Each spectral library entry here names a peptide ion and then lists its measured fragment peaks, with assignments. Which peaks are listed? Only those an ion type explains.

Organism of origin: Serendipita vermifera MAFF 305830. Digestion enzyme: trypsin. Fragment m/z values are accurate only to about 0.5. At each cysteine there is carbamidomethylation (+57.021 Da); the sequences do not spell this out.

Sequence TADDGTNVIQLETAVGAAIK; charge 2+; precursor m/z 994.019
add_peak(1584.78, 25) y16;
add_peak(1426.84, 52) y14;
add_peak(1213.71, 76) y12;
add_peak(1128.33, 12) b11;
add_peak(1100.76, 25) y11;
add_peak(972.67, 100) y10;
add_peak(859.68, 20) y9;
add_peak(850.66, 80) y17^2+;
add_peak(558.53, 26) y6;
add_peak(459.22, 22) y5
ID confidence: 99%